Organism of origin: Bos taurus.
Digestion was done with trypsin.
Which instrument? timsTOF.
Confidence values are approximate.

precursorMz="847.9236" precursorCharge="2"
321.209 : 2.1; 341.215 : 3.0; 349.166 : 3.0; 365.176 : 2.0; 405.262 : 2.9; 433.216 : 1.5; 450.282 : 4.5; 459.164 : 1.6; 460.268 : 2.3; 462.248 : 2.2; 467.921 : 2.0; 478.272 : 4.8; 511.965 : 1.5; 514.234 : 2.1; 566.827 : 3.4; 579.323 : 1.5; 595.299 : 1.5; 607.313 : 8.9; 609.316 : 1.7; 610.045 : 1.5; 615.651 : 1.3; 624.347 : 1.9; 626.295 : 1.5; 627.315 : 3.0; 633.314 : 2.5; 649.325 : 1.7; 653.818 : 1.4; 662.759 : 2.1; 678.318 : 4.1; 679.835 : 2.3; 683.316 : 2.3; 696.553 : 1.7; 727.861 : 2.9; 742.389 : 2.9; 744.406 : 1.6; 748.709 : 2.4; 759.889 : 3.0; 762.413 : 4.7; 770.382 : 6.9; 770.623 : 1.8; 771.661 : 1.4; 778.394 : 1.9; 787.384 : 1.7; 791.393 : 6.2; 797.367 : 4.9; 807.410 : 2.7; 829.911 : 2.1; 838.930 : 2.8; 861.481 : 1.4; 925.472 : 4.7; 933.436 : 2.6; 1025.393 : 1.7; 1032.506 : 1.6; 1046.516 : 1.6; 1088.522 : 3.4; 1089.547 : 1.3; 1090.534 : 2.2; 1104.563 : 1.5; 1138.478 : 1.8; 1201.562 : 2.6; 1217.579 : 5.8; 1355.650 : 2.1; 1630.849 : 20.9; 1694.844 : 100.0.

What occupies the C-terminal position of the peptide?
Lysine (K)

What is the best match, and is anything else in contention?
INIHEYYLGNM[Oxidation]LAK
Conf.: 0.99
Also possible: none found

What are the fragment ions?
341.22  b3
460.27  b4-H2O
478.27  b4
579.32  a5
607.31  b5
649.33  y6
762.41  y7
770.38  b6
791.39  y13++
838.93  prec-H2O++
925.47  y8
933.44  b7
1046.52  b8
1088.52  y9
1217.58  b10
1694.84  prec

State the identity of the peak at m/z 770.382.
The identity of the m/z 770.382 peak is b6: the first 6 residues (INIHEY), charge 1+.

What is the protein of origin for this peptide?
Endoplasmic reticulum lectin (ERLEC1, A0AAA9SSZ3), residues 144 to 157.

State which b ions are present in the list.
b3, b4, b5, b6, b7, b8 and b10.